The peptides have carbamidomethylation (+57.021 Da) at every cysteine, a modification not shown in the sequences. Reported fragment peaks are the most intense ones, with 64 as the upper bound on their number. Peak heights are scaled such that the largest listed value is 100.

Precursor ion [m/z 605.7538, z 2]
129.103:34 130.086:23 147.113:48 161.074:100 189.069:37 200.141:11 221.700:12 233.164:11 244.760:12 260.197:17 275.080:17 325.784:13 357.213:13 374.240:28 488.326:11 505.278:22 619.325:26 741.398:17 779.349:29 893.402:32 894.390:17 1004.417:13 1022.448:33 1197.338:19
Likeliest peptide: GMENCNMNIK - very strong, 99%
Modifications: only the fixed ones
Elemental formula: C46H79N15O17S3
Precursor error: -0.8 ppm
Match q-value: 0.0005
Residues the ladder does not order: G1-M2
Fragment ions:
129.103 34 y1-H2O
130.086 23 y1-NH3
147.113 48 y1
161.074 100 a2
189.069 37 b2
200.141 11 none
221.700 12 none
233.164 11 none
244.760 12 none
260.197 17 y2
275.080 17 internal-NC
325.784 13 none
357.213 13 y3-NH3
374.240 28 y3
488.326 11 none
505.278 22 y4
619.325 26 y5
741.398 17 none
779.349 29 y6
893.402 32 y7
894.390 17 none
1004.417 13 y8-H2O
1022.448 33 y8
1197.338 19 none

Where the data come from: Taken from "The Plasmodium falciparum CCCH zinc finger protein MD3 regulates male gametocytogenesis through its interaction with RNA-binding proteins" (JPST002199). The sample: organism: Plasmodium falciparum. Peptides were generated by digestion with trypsin. The peptide ions were fragmented by HCD.